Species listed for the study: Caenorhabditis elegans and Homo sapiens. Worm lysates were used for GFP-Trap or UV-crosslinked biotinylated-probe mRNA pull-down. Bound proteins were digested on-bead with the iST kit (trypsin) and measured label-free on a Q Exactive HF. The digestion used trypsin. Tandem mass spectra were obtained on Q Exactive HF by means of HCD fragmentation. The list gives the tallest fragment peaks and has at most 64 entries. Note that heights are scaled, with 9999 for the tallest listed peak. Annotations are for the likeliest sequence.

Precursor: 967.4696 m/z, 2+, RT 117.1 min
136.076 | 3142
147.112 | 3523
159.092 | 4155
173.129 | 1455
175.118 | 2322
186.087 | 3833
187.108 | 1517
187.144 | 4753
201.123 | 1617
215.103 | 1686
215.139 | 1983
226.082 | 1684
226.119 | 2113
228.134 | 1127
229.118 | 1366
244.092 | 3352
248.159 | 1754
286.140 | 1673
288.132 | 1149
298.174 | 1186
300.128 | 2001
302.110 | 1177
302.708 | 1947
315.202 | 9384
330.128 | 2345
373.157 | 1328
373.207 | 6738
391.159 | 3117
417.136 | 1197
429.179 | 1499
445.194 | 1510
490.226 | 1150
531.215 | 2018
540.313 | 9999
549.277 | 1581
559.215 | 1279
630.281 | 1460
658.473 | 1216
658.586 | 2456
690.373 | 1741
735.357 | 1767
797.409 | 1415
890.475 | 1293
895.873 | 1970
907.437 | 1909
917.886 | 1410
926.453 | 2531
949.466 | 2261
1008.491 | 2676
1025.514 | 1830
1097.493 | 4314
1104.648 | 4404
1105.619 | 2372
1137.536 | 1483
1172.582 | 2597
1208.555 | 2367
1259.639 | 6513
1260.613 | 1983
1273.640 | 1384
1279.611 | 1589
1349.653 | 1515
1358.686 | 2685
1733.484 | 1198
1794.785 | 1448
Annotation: 147.11 = y_1, 315.20 = y_3, 540.31 = y_5, 797.41 = y_7, 926.45 = y_8, 1025.51 = y_9, 1172.58 = y_10, 1259.64 = y_11, 1358.69 = y_12, 186.09 = b_2, 300.13 = b_3, 429.18 = b_4, 1008.49 = b_9, 1137.54 = b_10, 201.12 = y_2-17, 298.17 = y_3-17, 559.22 = b_5-17, 391.16 = internal NEF, 490.23 = internal NEFV
Possible peptides:
- GQNEFVSFVEQEPQPAK, probability 99%
Mods: none; Formula: C86H128N22O29; Calculated monoisotopic mass: 1932.9218 Da; Mass error: +1.5 ppm; Explained intensity: 39%; Bonds covered: 12 of 16; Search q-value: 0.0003; Taxon: Caenorhabditis elegans; Measured neutral mass: 1932.925 Da; Residues whose order the peaks leave open: G1-Q2, Q11-E12, P13-Q14, P15-A16